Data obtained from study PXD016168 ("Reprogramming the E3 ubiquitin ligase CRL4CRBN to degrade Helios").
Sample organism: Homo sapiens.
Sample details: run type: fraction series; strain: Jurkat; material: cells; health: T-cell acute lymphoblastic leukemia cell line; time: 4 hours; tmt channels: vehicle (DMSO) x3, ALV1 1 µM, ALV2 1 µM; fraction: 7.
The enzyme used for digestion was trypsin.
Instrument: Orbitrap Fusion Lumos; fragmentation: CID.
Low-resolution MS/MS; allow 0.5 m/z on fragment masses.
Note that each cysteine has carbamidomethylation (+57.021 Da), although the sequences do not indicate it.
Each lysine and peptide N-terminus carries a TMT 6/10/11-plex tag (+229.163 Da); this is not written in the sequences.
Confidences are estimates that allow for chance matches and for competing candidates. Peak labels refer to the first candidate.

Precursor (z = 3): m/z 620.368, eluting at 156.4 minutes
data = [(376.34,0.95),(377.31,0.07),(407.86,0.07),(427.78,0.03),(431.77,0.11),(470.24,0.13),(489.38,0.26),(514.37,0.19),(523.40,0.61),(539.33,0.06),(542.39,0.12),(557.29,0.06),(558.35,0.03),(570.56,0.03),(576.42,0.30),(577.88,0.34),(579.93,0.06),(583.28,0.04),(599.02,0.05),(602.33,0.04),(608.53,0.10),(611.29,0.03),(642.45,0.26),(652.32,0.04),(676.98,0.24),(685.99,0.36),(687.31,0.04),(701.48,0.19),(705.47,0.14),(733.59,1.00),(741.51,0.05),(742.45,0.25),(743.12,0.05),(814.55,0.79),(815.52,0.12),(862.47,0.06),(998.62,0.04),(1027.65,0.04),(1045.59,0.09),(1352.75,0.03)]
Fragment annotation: 376.34 -> y1+; 489.38 -> y2+; 576.42 -> y3+; 705.47 -> y4+; 1045.59 -> y8+; 523.40 -> y8++; 579.93 -> y9++; 701.48 -> b5+; 814.55 -> b6+; 407.86 -> b6++; 542.39 -> b9++; 577.88 -> b10++; 642.45 -> b11++; 685.99 -> b12++; 742.45 -> b13++; 1027.65 -> y8-H2O+; 1352.75 -> b12-H2O+; 676.98 -> b12-H2O++; 733.59 -> b13-H2O++; 377.31 -> y1+ M+1
Peptide matches: {"LASSILPN[Deamidated]GAESLK": "85%", "none of these": "15%"}
PTMs: deamidation on N8
Molecular formula: C77[13C]8H145N17[15N]2O26
Calculated mass: 1858.0817 Da
Explained intensity: 83%
Bonds covered: 7 of 13
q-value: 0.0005
Protein: Protein timeless homolog (TIMELESS, Q9UNS1)
Location: 951-964